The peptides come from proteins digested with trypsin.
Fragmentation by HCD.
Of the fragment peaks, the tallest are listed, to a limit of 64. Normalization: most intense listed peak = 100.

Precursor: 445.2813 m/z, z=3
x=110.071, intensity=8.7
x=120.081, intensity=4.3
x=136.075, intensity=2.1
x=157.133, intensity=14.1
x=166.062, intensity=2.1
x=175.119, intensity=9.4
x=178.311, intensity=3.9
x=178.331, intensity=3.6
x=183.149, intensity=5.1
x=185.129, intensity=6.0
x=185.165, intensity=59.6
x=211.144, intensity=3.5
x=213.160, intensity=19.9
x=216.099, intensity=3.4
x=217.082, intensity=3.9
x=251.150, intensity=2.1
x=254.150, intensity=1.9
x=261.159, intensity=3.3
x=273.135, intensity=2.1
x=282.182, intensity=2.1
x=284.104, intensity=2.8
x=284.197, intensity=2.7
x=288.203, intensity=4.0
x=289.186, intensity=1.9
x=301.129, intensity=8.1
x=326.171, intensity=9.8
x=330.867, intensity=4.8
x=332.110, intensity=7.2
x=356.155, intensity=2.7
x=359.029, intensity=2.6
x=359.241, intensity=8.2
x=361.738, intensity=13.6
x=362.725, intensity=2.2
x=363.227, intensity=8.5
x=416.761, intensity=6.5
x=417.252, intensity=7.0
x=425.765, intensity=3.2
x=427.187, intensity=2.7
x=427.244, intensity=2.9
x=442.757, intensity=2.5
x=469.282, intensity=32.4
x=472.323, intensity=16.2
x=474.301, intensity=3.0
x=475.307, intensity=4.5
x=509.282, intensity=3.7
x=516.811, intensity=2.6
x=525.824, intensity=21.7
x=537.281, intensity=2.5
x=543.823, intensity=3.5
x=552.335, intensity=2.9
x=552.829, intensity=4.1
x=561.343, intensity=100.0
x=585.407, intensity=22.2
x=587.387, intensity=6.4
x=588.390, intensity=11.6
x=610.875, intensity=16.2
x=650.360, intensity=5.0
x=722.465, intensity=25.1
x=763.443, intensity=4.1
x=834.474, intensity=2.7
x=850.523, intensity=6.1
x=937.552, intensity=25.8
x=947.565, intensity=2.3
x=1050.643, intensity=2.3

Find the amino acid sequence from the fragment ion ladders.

From precursor m/z 445.2813 and charge 3+, the neutral mass comes to 1332.822 Da.

Reading from the C-terminal end, the y series starts at water plus a proton (19.018):
y1 175.119: +156.101 = R
y2 288.203: +113.084 = L/I
y3 359.241: +71.038 = A
y4 472.323: +113.082 = L/I
y5 585.407: +113.084 = L/I
y6 722.465: +137.058 = H
y7 850.523: +128.058 = Q
y8 937.552: +87.029 = S
y9 1050.643: +113.091 = L/I
Last y -> MH+ (whole peptide): 283.19 = a stretch that the mass alone does not identify

Beginning at a proton (1.007), read the b ions from the N-terminus:
b2 213.160: +212.153 = tentatively L/I + V, order unknown
b3 284.197: +71.037 = A

Together the steps give [212.153 Da]ALSQHLLALR, with each open stretch written as its mass. Any L could be I.

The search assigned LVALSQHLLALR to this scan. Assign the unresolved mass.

LV accounts for the 212.153 gap (calc. 212.152).
The whole peptide comes to 1332.824 Da, against 1332.822 measured.

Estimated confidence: 99%
Identified fragments: 110.07 Imm-H | 157.13 int AL-CO | 175.12 y1 | 185.13 int AL | 185.17 a2 | 213.16 b2 | 216.10 int SQ | 251.15 int HL | 284.20 b3 | 288.20 y2 | 359.24 y3 | 361.74 y6(2+) | 417.25 y7-NH3(2+) | 425.77 y7(2+) | 469.28 y8(2+) | 472.32 y4 | 516.81 y9-H2O(2+) | 525.82 y9(2+) | 552.34 y10-H2O(2+) | 552.83 y10-NH3(2+) | 561.34 y10(2+) | 585.41 y5 | 610.88 y11(2+) | 722.47 y6 | 850.52 y7 | 937.55 y8 | 1050.64 y9